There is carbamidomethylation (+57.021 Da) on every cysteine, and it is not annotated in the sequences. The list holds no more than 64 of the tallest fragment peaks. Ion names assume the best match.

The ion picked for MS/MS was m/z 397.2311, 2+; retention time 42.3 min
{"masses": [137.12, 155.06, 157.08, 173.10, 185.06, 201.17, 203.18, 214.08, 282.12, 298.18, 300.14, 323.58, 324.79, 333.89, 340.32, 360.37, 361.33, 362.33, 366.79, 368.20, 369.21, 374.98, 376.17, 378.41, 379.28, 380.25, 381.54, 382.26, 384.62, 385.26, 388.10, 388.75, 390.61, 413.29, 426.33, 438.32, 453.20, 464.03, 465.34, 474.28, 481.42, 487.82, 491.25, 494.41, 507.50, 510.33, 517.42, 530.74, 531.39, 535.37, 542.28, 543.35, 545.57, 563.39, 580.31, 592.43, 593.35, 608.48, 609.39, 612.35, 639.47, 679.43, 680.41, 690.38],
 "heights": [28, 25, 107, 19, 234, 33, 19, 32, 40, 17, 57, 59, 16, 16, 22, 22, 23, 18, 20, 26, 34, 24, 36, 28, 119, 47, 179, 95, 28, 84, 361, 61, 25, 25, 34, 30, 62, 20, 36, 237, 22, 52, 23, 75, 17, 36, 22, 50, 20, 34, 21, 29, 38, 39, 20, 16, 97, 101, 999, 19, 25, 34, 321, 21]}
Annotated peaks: 494.41 = y4 | 609.39 = y5 +D | 680.41 = y6 +A | 185.06 = b2 +LA | 300.14 = b3 +D | 413.29 = b4 +L | 510.33 = b5 +P | 639.47 = b6 +E | 137.12 = y1-H2O | 282.12 = b3-H2O | 157.08 = a2 | 385.26 = a4 | 388.10 = precursor-H2O^2
Possible identities:
#1 LADLPEK[Label:13C(6)15N(2)] [99%]
Modified residues: a heavy SILAC label on K7
Formula: C29[13C]6H60N6[15N]2O12
Explained intensity: 53%
Bonds covered: 6 of 6
From protein: DNA mismatch repair protein MutS (mutS, A6QGJ4)
Position in protein: 766-772
Protein's organism: Staphylococcus aureus
Order not shown by the fragments: none

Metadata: Sample origin: Staphylococcus aureus subsp. aureus str. Newman. The digestion used trypsin. Fragmentation | CID. Fragment tolerance: 0.5 m/z.